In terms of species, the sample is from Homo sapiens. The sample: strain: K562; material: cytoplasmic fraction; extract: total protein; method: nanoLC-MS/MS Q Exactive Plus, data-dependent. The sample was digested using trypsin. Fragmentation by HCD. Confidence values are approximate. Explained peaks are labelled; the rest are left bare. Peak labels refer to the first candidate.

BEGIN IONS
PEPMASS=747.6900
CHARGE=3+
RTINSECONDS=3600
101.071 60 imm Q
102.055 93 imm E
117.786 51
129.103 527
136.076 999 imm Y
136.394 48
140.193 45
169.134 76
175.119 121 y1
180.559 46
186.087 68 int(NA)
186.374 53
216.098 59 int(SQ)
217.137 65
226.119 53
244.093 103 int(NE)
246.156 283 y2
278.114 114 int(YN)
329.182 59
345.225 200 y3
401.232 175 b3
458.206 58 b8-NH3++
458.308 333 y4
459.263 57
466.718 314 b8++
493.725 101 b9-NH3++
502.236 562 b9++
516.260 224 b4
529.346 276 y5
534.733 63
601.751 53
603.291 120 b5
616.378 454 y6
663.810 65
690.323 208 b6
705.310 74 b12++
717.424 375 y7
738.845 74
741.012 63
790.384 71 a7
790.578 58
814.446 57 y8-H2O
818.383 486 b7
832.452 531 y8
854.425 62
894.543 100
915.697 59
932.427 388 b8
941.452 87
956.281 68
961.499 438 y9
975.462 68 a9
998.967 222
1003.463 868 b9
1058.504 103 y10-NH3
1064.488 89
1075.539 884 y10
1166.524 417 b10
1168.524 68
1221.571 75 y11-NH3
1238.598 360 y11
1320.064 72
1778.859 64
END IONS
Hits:
- RIMDSSQNAYNEDTSALVAR - almost certain
Modified residues: none
Monoisotopic mass: 2240.0492 Da
Protein match: DNA replication complex GINS protein PSF3 (GINS3, Q9BRX5)
Location: 148-167
Measured neutral mass: 2240.048 Da
Order taken from the database: R1-M3